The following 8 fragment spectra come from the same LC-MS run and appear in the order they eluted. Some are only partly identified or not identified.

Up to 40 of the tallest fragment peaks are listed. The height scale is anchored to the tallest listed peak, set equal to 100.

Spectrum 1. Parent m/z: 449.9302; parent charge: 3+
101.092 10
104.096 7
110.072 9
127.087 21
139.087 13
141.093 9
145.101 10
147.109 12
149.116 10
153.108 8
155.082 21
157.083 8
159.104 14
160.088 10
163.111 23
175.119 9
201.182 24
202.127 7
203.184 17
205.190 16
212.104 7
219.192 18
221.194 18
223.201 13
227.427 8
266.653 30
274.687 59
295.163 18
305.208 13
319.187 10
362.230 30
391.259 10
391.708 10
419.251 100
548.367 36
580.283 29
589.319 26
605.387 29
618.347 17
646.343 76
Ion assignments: 127.087 -> int(GP-CO) | 155.082 -> int(GP) | 274.687 -> y_2++ | 305.208 -> whole tag | 362.230 -> b_1 | 391.259 -> a_2 | 419.251 -> b_2 | 548.367 -> y_2 | 589.319 -> b_4 | 605.387 -> y_3 | 618.347 -> a_5 | 646.343 -> b_5
Putative peptide: (+304.21)-GGP(+15.99)GGPGPK(+304.21) (more likely than not, 75%)

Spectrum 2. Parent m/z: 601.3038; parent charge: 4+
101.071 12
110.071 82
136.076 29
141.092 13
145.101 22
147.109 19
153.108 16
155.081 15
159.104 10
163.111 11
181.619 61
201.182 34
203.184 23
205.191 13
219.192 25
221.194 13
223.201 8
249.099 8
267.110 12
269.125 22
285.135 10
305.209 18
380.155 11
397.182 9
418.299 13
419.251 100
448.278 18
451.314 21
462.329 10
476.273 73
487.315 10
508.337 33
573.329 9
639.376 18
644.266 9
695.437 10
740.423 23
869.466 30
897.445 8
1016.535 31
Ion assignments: 101.071 -> imm(Q) | 110.071 -> imm(H) | 136.076 -> imm(Y) | 269.125 -> int(PGN) | 305.209 -> whole tag | 397.182 -> int(PGNQ) | 419.251 -> b_1 | 451.314 -> y_1 | 573.329 -> b_3 | 639.376 -> y_2 | 740.423 -> y_3 | 869.466 -> y_4 | 1016.535 -> y_5
Putative peptide: (+304.21)-NPGNQAAYEHFETM(+57.02)K(+304.21) (more likely than not, 75%)

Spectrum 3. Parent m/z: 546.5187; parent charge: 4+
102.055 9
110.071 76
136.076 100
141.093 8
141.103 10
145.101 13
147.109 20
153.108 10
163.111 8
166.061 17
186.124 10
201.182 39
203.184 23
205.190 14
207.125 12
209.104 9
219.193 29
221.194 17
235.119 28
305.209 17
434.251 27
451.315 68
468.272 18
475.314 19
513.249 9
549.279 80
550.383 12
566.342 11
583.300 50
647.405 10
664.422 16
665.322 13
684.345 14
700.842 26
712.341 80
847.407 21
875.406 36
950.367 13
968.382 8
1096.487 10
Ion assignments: 102.055 -> imm(E) | 110.071 -> imm(H) | 136.076 -> imm(Y) | 207.125 -> int(PH-CO) | 235.119 -> int(PH) | 305.209 -> whole tag | 434.251 -> b_1 | 451.315 -> y_1 | 513.249 -> y_10+++ | 549.279 -> b_2 | 665.322 -> y_8++ | 700.842 -> y_9++ | 875.406 -> y_12++
Putative peptide: (+304.21)-EDPHAC(+57.02)YATVFDK(+304.21) with a sodium ion in place of a proton (+21.982 Da) (unlocalised) (highly likely, 90%)

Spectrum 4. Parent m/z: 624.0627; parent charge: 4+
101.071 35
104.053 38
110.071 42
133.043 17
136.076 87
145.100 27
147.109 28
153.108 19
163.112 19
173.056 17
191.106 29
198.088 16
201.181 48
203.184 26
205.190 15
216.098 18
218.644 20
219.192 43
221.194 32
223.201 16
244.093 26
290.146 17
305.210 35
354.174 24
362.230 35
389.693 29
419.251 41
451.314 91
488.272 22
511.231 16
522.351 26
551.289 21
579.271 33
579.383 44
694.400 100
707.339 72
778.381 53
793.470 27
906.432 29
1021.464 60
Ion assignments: 101.071 -> imm(Q) | 104.053 -> imm(M) | 133.043 -> imm(C(cam)) | 136.076 -> imm(Y) | 173.056 -> int(N(+0.98)G) | 198.088 -> int(TGG-H2O) | 216.098 -> int(TGG) | 244.093 -> int(QD) | 305.210 -> whole tag | 362.230 -> b_1 | 419.251 -> b_2 | 451.314 -> y_1 | 522.351 -> y_2 | 551.289 -> a_3 | 579.271 -> b_3 | 579.383 -> y_3 | 694.400 -> y_4 | 707.339 -> b_4 | 778.381 -> b_5 | 793.470 -> y_5 | 906.432 -> b_6 | 1021.464 -> b_7
Putative peptide: (+304.21)-GGC(+57.02)QAQDYTGGMGIVN(+0.98)GAK(+304.21) (highly likely, 90%)
Chemical formula: C90[13C]14H169N29[15N]2O35S2; Mass error: -1.3 ppm; Bond coverage: 12 of 18

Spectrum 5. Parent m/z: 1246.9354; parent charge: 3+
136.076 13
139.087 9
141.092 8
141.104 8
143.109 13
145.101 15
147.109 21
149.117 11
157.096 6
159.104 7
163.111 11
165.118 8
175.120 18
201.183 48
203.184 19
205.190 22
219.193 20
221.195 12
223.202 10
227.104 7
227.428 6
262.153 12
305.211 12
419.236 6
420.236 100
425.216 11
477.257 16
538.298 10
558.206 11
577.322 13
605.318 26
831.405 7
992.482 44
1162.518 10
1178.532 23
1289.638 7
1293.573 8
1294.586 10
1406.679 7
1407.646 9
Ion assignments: 136.076 -> imm(Y) | 175.120 -> y_1 | 227.104 -> int(PE) | 262.153 -> y_2 | 305.211 -> whole tag | 420.236 -> b_1 | 425.216 -> y_3 | 477.257 -> b_2 | 538.298 -> y_4 | 558.206 -> int(PESED) | 577.322 -> a_3 | 605.318 -> b_3 | 831.405 -> b_5 | 992.482 -> y_8 | 1162.518 -> b_8 | 1178.532 -> y_10 | 1293.573 -> y_11 | 1294.586 -> y_11 isotope | 1406.679 -> y_12
Putative peptide: (+304.21)-N(+0.98)GQPESEDK(+304.21)YGTTTSQLDADGSYFLYSR (highly likely, 90%)
Chemical formula: C148[13C]14H244N40[15N]2O59; Mass error: +1.3 ppm; Bond coverage: 13 of 27

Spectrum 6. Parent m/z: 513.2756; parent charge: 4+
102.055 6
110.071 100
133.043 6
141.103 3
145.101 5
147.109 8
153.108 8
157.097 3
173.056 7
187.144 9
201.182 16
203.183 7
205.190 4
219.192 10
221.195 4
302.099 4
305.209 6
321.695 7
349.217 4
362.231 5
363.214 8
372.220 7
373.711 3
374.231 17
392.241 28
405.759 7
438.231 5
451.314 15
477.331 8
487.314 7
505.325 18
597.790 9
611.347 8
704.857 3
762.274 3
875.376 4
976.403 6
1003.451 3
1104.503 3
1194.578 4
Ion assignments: 110.071 -> imm(H) | 133.043 -> imm(C(cam)) | 173.056 -> int(GD) | 305.209 -> whole tag | 321.695 -> b_3++ | 363.214 -> b_4-H2O++ | 372.220 -> b_4++ | 392.241 -> b_1 | 438.231 -> y_4++ | 451.314 -> y_1 | 477.331 -> a_2 | 487.314 -> b_2-H2O | 505.325 -> b_2 | 597.790 -> y_7++ | 611.347 -> y_2 | 704.857 -> y_9++ | 1194.578 -> y_7
Putative peptide: (+304.21)-SLHTLFGDELC(+57.02)K(+304.21) plus a sodium ion in place of a proton (+21.982 Da), site not determined (highly likely, 90%)

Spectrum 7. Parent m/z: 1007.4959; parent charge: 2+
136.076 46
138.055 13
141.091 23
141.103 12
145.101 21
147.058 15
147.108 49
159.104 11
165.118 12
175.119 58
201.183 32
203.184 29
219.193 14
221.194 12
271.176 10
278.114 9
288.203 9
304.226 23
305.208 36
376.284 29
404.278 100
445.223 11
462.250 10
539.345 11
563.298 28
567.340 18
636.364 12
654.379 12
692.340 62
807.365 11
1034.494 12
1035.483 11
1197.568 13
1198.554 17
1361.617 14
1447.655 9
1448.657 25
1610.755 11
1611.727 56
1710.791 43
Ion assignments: 136.076 -> imm(Y) | 175.119 -> y_1 | 271.176 -> y_2-NH3 | 278.114 -> int(YN) | 288.203 -> y_2 | 376.284 -> a_1 | 404.278 -> b_1 | 445.223 -> y_3-NH3 | 462.250 -> y_3 | 539.345 -> a_2 | 563.298 -> y_4 | 567.340 -> b_2 | 636.364 -> b_3-H2O | 654.379 -> b_3 | 692.340 -> y_5 | 807.365 -> y_6 | 1034.494 -> y_8 | 1197.568 -> y_9 | 1447.655 -> y_11
Putative peptide: (+304.21)-VYSYYNLDETC(+71.04)IR (highly likely, 90%)
Chemical formula: C83[13C]7H136N21[15N]O28S; Mass error: -2.4 ppm; Bond coverage: 11 of 12

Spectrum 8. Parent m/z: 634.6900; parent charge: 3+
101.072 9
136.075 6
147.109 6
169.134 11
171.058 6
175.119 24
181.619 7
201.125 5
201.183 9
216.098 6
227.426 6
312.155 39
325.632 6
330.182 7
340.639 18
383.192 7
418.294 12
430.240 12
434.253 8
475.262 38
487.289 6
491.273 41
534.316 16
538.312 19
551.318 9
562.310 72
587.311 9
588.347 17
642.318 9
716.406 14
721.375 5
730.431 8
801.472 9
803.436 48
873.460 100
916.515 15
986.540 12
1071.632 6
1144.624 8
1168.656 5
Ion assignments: 101.072 -> imm(Q) | 175.119 -> y_1 | 201.125 -> int(LS) | 216.098 -> int(SQ) | 312.155 -> int(PVD) | 383.192 -> int(APVD) | 475.262 -> y_5 | 491.273 -> b_1 | 534.316 -> a_2 | 562.310 -> b_2 | 588.347 -> y_6 | 716.406 -> y_7 | 803.436 -> y_8 | 873.460 -> b_5 | 916.515 -> y_9 | 986.540 -> b_6 | 1144.624 -> y_11 | 1168.656 -> b_8-H2O
Putative peptide: (+304.21)-E(+57.02)APVDLLSQIGGSVR (more likely than not, 75%)

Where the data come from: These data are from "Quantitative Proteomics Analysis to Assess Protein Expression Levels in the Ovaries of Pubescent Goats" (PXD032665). Taxon: Capra hircus. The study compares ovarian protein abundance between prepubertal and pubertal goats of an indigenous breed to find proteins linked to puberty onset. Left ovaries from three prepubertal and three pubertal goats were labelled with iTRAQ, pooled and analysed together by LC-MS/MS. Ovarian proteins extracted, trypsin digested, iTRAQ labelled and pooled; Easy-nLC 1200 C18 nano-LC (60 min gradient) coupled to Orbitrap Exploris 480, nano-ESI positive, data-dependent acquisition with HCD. Recorded for this sample: strain: Anhui white goat; material: ovary; itraq mix: prepubertal and pubertal ovaries. Protease: trypsin.